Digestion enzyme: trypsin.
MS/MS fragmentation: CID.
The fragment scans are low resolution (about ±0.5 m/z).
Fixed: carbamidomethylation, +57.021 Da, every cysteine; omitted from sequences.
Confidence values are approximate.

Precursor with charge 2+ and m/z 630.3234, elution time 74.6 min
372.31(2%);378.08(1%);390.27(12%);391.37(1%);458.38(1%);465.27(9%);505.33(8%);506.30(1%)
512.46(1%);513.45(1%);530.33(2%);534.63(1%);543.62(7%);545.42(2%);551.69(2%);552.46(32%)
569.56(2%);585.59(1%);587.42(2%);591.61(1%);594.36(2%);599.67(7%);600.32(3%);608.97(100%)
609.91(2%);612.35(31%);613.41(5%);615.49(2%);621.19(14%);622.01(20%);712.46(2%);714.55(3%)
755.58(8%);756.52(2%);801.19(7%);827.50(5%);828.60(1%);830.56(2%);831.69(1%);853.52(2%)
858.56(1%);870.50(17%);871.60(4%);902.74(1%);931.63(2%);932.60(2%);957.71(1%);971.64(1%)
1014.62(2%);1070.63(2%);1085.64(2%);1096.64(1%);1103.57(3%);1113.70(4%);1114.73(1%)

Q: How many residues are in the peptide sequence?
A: A total of 11 residues.

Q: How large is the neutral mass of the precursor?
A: Subtract 1.00728 from the m/z and multiply the result by 2: 1258.632 Da.

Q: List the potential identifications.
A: [Carbamyl]-IPVRMDDGSVK
Certainty: 0.85
Alternatives: none close

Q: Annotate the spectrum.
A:
390.27  y4
505.33  y5
1103.57  y10
552.46  y10^2+
755.58  b6
870.50  b7
1014.62  b9
1113.70  b10
853.52  b7-NH3
621.19  prec-H2O^2+
391.37  y4 iso1
506.30  y5 iso1
756.52  b6 iso1
871.60  b7 iso1
1114.73  b10 iso1

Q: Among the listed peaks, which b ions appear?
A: b6, b7, b9 and b10.

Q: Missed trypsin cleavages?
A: n = 1; after R4.

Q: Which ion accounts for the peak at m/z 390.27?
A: m/z 390.27 is due to y4, that is, the last 4 residues (GSVK), charge 1+.

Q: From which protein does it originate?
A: Cryptic catabolic NAD-specific glutamate dehydrogenase GudB (gudB, P50735), residues 53 to 63.